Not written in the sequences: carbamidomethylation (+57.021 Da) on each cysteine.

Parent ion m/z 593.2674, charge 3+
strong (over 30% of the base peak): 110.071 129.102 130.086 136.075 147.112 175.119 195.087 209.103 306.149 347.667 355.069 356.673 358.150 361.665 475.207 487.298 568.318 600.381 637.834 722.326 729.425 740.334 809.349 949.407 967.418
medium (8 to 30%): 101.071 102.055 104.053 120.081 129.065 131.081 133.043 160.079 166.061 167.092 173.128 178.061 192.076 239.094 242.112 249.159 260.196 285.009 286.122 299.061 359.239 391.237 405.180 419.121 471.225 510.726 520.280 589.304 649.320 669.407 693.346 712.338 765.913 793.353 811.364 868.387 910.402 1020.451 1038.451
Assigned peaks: {"147.112": "y1", "260.196": "y2", "391.237": "y3", "520.280": "y4", "649.320": "y5", "809.349": "y6", "405.180": "y6^2", "910.402": "y7", "967.418": "y8", "1038.451": "y9", "195.087": "b2", "358.150": "b3", "740.334": "b7", "811.364": "b8", "868.387": "b9", "129.102": "y1-H2O", "130.086": "y1-NH3", "949.407": "y8-H2O", "475.207": "y8-H2O^2", "1020.451": "y9-H2O", "510.726": "y9-H2O^2", "722.326": "b7-H2O", "361.665": "b7-H2O^2", "793.353": "b8-H2O", "167.092": "a2", "712.338": "a7", "101.071": "AG-CO internal", "129.065": "AG internal", "419.121": "CEE internal", "102.055": "Imm-E", "104.053": "Imm-M", "110.071": "Imm-H", "133.043": "Imm-C(cam)", "136.075": "Imm-Y"}
Candidate peptides: {"GHYLN[-17.0265]ATAGTCEEMLK": "70%"}
Observed mass: 1776.780 Da

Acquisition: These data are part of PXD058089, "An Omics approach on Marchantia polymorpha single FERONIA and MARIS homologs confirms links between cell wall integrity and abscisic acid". The sample was sourced from Marchantia polymorpha. Protease: trypsin. Spectra from Q Exactive Plus, fragmentation method HCD.